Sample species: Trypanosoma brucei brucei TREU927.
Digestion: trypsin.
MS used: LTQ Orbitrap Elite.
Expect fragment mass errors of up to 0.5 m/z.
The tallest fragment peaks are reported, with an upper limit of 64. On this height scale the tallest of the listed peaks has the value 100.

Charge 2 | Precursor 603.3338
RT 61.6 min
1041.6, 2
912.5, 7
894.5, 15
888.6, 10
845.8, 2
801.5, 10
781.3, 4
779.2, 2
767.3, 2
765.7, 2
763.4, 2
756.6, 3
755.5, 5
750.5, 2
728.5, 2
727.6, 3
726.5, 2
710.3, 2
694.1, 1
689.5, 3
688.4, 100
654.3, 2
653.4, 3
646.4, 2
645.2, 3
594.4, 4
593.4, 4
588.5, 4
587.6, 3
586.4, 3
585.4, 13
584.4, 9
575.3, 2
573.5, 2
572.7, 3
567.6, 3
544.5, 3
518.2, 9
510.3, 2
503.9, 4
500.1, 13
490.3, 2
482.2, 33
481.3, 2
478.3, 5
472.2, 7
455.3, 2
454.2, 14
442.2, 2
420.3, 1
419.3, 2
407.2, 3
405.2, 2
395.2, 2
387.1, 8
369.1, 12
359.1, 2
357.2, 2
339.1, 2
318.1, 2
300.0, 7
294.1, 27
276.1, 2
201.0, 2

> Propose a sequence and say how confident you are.
1) EGMSLPIAIFK (confidence 0.99)

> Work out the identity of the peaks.
294.1 is y2; 300.0 is b3-H2O; 318.1 is b3; 387.1 is b4-H2O; 407.2 is y3; 478.3 is y4; 500.1 is b5-H2O; 510.3 is y9++; 518.2 is b5; 594.4 is p-H2O++; 688.4 is y6; 689.5 is y6 iso1; 710.3 is b7-H2O; 781.3 is b8-H2O; 801.5 is y7; 888.6 is y8; 894.5 is b9-H2O; 912.5 is b9

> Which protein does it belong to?
Uncharacterized protein (Tb08.26N11.330, Q581Z4), residues 81 to 91.

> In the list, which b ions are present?
b3, b5 and b9.